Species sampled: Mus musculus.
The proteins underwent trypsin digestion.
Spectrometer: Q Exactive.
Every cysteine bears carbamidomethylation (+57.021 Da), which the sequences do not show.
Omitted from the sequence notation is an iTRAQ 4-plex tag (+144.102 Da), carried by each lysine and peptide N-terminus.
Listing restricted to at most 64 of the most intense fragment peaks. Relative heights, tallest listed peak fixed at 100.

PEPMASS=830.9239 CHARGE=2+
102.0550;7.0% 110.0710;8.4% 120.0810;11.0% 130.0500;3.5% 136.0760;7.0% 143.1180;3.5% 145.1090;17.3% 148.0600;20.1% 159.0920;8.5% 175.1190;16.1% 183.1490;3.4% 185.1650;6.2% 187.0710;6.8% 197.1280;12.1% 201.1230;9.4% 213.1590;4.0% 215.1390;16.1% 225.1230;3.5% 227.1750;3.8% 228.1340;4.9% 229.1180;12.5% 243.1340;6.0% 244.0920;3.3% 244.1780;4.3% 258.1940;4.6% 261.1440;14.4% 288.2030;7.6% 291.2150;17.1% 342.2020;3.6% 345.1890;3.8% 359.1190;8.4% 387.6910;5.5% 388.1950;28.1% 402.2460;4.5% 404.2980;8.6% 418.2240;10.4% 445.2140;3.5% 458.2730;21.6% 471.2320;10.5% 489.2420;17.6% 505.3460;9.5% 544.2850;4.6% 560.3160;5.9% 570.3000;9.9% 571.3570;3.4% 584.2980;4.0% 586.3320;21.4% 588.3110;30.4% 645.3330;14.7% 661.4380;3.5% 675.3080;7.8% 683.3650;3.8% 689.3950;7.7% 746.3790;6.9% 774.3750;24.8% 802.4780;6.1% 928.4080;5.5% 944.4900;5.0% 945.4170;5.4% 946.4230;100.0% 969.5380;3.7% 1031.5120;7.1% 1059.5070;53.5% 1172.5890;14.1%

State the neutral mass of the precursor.
In daltons, 1659.833, from (m/z − 1.00728) × 2.

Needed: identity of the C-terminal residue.
E (glutamate).

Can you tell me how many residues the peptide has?
It contains 15 residues.

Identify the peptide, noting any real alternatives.
AGDTVGEGDLLVELE (firm, 99%)

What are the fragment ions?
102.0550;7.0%[Imm-E] 110.0710;8.4%[?] 120.0810;11.0%[?] 130.0500;3.5%[y1-18] 136.0760;7.0%[?] 143.1180;3.5%[?] 145.1090;17.3%[whole tag] 148.0600;20.1%[y1] 159.0920;8.5%[?] 175.1190;16.1%[?] 183.1490;3.4%[?] 185.1650;6.2%[int(LV-28)] 187.0710;6.8%[int(GE)] 197.1280;12.1%[?] 201.1230;9.4%[int(TV)] 213.1590;4.0%[int(LV)] 215.1390;16.1%[?] 225.1230;3.5%[?] 227.1750;3.8%[int(LL)] 228.1340;4.9%[?] 229.1180;12.5%[int(DL)] 243.1340;6.0%[y2-18] 244.0920;3.3%[int(GEG)] 244.1780;4.3%[?] 258.1940;4.6%[?] 261.1440;14.4%[y2] 288.2030;7.6%[?] 291.2150;17.1%[?] 342.2020;3.6%[int(DLL)] 345.1890;3.8%[?] 359.1190;8.4%[int(GEGD)] 387.6910;5.5%[?] 388.1950;28.1%[b3] 402.2460;4.5%[?] 404.2980;8.6%[?] 418.2240;10.4%[?] 445.2140;3.5%[?] 458.2730;21.6%[?] 471.2320;10.5%[b4-18] 489.2420;17.6%[b4] 505.3460;9.5%[?] 544.2850;4.6%[?] 560.3160;5.9%[a5] 570.3000;9.9%[b5-18] 571.3570;3.4%[?] 584.2980;4.0%[?] 586.3320;21.4%[?] 588.3110;30.4%[b5] 645.3330;14.7%[b6] 661.4380;3.5%[?] 675.3080;7.8%[?] 683.3650;3.8%[?] 689.3950;7.7%[?] 746.3790;6.9%[a7] 774.3750;24.8%[b7] 802.4780;6.1%[?] 928.4080;5.5%[b9-18] 944.4900;5.0%[?] 945.4170;5.4%[?] 946.4230;100.0%[b9] 969.5380;3.7%[?] 1031.5120;7.1%[a10] 1059.5070;53.5%[b10] 1172.5890;14.1%[b11]

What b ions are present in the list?
b3, b4, b5, b6, b7, b9, b10 and b11.

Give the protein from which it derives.
Propionyl-CoA carboxylase alpha chain, mitochondrial (Pcca, Q91ZA3), residues 710 to 724.

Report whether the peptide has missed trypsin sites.
No site was missed.